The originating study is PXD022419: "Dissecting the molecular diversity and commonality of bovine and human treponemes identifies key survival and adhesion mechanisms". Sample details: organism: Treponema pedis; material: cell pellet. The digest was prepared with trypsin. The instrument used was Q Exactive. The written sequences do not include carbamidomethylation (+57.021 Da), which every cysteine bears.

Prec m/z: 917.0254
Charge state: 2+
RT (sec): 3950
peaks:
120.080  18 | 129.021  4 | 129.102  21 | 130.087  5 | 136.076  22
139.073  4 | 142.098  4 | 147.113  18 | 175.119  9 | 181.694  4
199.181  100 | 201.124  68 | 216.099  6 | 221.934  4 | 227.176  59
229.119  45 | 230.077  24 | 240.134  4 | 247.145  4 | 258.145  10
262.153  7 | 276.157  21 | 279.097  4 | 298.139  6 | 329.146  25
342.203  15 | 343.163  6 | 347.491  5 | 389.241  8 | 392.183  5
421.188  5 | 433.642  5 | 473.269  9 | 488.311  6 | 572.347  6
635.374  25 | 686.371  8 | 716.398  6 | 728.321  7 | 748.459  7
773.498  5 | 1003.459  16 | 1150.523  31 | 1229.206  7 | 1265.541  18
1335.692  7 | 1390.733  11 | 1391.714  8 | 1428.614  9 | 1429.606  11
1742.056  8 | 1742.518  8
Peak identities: 147.113 [y1 +K] | 276.157 [y2 +E] | 389.241 [y3 +I] | 488.311 [y4 +V] | 635.374 [y5 +F] | 748.459 [y6 +I] | 227.176 [b2 +II] | 129.102 [y1-H2O] | 130.087 [y1-NH3] | 258.145 [y2-H2O] | 199.181 [a2] | 342.203 [internal-IID] | 343.163 [internal-IDN] | 120.080 [immonium F]
Sequence: IIIDNTNTSLIFVIEK
Estimated confidence: 90%
Other contenders: -
Modified residues: none; Chemical formula: C84H141N19O26; Precursor error: +3.7 ppm; Intensity explained: 42%; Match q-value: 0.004; Neutral mass: 1832.036 Da; Order taken from the database: I3-L10